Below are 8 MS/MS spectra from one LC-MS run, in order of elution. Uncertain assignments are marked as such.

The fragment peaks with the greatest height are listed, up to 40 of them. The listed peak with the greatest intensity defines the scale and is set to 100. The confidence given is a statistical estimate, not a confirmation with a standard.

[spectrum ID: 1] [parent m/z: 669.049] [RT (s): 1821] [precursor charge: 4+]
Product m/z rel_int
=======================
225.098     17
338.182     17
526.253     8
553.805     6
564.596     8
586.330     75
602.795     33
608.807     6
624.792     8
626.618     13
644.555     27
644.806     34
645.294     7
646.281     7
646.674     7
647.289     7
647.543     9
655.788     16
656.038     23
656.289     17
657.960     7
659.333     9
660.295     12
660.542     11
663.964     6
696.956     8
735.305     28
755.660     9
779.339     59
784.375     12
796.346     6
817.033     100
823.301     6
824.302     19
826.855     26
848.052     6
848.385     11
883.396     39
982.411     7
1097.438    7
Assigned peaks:
ion	m/z
y5	586.330
y10^2+	602.795
y13^3+ +KED	526.253
y14^3+ +D	564.596
y16^3+ +GE	626.618
y19^3+ +EEE	755.660
y20^3+ +A	779.339
y21^3+ +L	817.033
y22^4+ +H	647.289
b2 +SH	225.098
b3 +L	338.182
b7	796.346
b9 +GE	982.411
b10 +D	1097.438
b13^2+ +KED	735.305
y10-H3PO4^2+	553.805
precursor-H3PO4^4+	644.555
precursor-H3PO4^4+ 13C	644.806
y22^4+ 13C	647.543
Candidate sequences:
1. SHLAEEEGEDKEDSRPPT(ph)PVSQR - more likely than not, 80%
2. SHLAEEEGEDKEDS(ph)RPPTPVSQR - less likely, 10%
The site of the modification is ambiguous.

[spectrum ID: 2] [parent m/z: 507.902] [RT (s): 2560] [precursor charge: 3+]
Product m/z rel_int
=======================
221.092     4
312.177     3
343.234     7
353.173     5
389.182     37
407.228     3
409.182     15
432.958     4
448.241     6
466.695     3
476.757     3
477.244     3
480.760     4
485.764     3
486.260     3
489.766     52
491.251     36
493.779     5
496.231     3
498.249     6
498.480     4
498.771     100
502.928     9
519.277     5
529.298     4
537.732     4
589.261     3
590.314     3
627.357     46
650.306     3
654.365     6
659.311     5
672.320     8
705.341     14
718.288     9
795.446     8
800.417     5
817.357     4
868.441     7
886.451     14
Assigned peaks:
ion	m/z
y4	448.241
y5 +A	519.277
y6 +A	590.314
y7 +D	705.341
y7^2+	353.173
b7	718.288
b8 +V	817.357
Candidate sequences:
1. (fo)-GETTTEAVDAATAEK - less likely, 25%

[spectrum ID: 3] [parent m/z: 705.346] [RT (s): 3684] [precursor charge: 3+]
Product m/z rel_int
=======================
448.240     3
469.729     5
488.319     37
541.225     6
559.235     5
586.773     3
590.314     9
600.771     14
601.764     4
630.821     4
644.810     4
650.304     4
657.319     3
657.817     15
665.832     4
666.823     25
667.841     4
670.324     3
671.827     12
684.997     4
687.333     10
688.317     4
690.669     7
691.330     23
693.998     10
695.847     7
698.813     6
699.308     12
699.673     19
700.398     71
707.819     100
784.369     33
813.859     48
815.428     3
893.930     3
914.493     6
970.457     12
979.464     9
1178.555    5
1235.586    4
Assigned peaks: -
Candidate sequences: no peptide assigned

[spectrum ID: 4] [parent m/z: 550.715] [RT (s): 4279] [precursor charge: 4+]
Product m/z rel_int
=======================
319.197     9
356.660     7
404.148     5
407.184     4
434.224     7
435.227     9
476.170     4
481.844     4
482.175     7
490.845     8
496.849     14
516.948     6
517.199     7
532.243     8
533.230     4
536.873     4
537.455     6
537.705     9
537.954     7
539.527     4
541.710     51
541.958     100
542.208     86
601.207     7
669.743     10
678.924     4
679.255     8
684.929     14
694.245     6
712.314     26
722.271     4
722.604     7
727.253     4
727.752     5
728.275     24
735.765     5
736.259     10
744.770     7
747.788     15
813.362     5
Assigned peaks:
ion	m/z
y3 +ATK	319.197
y4 +D	434.224
y6 +YD	712.314
y6^2+	356.660
y7 +T	813.362
y7^2+	407.184
y11^2+	669.743
y13^2+ +GV	747.788
Candidate sequences:
1. QYANDNGVDGEWTYDDATK plus a calcium ion in place of two protons (+37.947 Da), site not determined - about even, 40%

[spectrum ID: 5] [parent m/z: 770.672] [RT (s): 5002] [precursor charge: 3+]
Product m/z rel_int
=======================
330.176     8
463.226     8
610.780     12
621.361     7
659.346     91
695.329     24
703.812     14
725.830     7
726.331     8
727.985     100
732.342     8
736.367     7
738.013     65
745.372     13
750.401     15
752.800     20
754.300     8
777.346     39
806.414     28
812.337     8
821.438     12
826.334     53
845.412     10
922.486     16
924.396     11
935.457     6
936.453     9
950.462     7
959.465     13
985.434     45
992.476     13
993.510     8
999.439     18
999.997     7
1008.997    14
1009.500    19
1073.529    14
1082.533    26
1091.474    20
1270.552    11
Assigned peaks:
ion	m/z
y4	463.226
y6 +PV	659.346
y6^2+	330.176
y7 +F	806.414
y8 +E	935.457
y9 +G	992.476
y17^2+	985.434
y19^2+ +PD	1091.474
y19^3+	727.985
b14^2+	752.800
b15^2+ +F	826.334
b17^2+ +PV	924.396
y17-H3PO4^2+	936.453
b12-H3PO4^2+	610.780
b14-H3PO4^2+	703.812
b15-H3PO4^2+	777.346
precursor-H3PO4^3+	738.013
Candidate sequences:
1. GAPDPRVDDDS(ph)LGEFPVSNSR - more likely than not, 75%

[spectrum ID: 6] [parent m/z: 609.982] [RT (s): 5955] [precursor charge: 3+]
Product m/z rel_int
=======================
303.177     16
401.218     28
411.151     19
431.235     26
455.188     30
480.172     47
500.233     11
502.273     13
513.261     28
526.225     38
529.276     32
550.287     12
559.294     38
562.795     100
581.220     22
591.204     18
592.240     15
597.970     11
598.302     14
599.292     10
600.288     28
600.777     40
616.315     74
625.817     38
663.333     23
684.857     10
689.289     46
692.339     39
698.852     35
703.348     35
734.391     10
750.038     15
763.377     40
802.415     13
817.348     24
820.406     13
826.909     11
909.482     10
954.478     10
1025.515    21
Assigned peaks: -
Candidate sequences: unidentified

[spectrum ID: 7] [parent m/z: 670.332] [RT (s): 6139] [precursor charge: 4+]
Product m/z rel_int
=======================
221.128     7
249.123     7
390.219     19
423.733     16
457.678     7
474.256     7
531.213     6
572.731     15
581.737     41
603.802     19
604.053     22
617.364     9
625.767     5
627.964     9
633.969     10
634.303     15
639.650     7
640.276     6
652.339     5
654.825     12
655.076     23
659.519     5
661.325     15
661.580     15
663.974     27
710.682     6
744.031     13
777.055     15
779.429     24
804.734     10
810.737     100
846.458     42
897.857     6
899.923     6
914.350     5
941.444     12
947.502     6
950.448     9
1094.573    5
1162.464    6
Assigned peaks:
ion	m/z
y7	779.429
y7^2+	390.219
y20^3+	744.031
y21^3+ +V	777.055
y22^3+ +T	810.737
b2 +TF	249.123
b16^2+	899.923
b17^2+ +T	950.448
b6-H2O	661.325
b17-H2O^2+	941.444
a2	221.128
Candidate sequences:
1. TFTVTEKPEVIDASELTPAVTTYK with a calcium ion in place of two protons (+37.947 Da); the site is not settled - about even, 40%

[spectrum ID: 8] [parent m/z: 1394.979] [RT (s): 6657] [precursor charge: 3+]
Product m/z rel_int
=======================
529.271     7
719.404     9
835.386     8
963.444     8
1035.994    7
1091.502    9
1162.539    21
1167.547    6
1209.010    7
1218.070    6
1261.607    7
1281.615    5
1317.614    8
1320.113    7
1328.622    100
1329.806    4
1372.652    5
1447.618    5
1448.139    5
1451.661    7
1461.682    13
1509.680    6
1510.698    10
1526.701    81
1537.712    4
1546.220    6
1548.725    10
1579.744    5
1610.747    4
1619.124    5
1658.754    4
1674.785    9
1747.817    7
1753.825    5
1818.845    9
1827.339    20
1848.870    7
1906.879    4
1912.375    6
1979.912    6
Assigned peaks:
ion	m/z
y7	835.386
y8 +Q	963.444
y9 +Q	1091.502
y10 +A	1162.539
y11 +V	1261.607
y13 +AE	1461.682
y14 +S	1548.725
y16 +QA	1747.817
y22^2+	1167.547
y25^2+ +PPQ	1328.622
y35^2+	1827.339
b5	529.271
b13	1281.615
b15 +NM	1526.701
b18 +PPQ	1848.870
b19 +M	1979.912
b24^2+	1218.070
b26^2+ +QA	1317.614
b30^2+	1510.698
b31^2+ +A	1546.220
b36^2+	1818.845
y12-H2O	1372.652
y25-NH3^2+	1320.113
b15-NH3	1509.680
b31-NH3^2+	1537.712
Candidate sequences:
1. DRVSAPPGSSAQQNMPPQMMGGPIQASAEVAQQGTMWQGR as its M+1 isotope - highly likely, 90%

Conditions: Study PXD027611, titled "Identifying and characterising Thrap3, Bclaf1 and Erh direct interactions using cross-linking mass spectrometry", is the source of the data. The sample material stems from Mus musculus. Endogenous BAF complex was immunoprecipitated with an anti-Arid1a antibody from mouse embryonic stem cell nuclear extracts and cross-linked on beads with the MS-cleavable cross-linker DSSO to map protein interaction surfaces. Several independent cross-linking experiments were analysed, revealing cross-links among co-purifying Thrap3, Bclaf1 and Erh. The sample: strain: mouse embryonic stem cells; material: nuclear extract; treatment: DSSO cross-linking; extract: anti-ARID1A immunoprecipitation, high-pH reversed-phase fractionated. Peptides were produced with trypsin as the protease. How were the spectra acquired? On Orbitrap Fusion Lumos, using CID.